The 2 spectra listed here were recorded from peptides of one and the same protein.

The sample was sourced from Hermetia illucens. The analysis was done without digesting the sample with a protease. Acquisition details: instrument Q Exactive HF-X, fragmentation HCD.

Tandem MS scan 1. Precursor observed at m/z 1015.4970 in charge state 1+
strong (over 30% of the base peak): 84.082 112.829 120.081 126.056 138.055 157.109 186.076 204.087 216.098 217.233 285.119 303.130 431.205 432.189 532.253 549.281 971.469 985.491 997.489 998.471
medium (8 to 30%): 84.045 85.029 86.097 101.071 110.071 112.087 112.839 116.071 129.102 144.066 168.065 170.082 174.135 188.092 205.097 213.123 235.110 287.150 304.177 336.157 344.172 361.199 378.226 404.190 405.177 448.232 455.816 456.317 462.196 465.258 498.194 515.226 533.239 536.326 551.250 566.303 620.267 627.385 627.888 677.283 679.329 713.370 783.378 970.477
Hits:
#1 SQSFTSGFR-[Amidated] | confident
Interpreted peaks: 84.045 -> immonium Q-NH3 | 101.071 -> immonium Q | 112.087 -> immonium R-NH3 | 120.081 -> immonium F | 174.135 -> y1 | 216.098 -> b2 | 303.130 -> b3 | 336.157 -> int(SFT) | 378.226 -> y3 | 432.189 -> b4-H2O | 448.232 -> y4-NH3 | 465.258 -> y4 | 533.239 -> b5-H2O | 549.281 -> y5-NH3 | 551.250 -> b5 | 566.303 -> y5 | 620.267 -> b6-H2O | 677.283 -> b7-H2O | 713.370 -> y6 | 783.378 -> y7-NH3 | 997.489 -> parent-H2O | 998.471 -> parent-NH3

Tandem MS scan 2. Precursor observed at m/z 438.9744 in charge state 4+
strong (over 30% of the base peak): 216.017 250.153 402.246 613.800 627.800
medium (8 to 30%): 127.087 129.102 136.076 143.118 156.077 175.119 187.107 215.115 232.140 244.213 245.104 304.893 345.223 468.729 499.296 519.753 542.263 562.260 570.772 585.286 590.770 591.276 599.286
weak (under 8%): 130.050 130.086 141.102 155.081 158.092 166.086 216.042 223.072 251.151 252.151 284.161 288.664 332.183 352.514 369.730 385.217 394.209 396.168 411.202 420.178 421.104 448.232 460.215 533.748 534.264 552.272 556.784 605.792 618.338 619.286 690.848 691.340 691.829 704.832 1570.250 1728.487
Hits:
#1 [Gln->pyro-Glu]-QFGGRRHGGFGGGPGLGR | confident
Interpreted peaks: 127.087 -> int(GP-CO) | 155.081 -> int(GP) | 158.092 -> y1-NH3 | 175.119 -> y1 | 215.115 -> y2-NH3 | 232.140 -> y2 | 250.153 -> y5²⁺ | 345.223 -> y3 | 385.217 -> y4-NH3 | 402.246 -> y4 | 460.215 -> b9-NH3²⁺ | 468.729 -> b9²⁺ | 499.296 -> y5 | 533.748 -> b10-NH3²⁺ | 542.263 -> b10²⁺ | 562.260 -> b11-NH3²⁺ | 570.772 -> b11²⁺ | 590.770 -> b12-NH3²⁺ | 591.276 -> b12-NH3²⁺ M+1 | 599.286 -> b12²⁺ | 619.286 -> b13-NH3²⁺ | 627.800 -> b13²⁺ | 704.832 -> b15²⁺

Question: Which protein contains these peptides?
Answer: Uncharacterized protein (HERILL_LOCUS5160, A0A7R8UJN7).

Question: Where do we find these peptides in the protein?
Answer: QFGGRRHGGFGGGPGLGR (22-39), SQSFTSGFR (75-83).

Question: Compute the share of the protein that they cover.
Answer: covered=27; length=84 residues; coverage=32%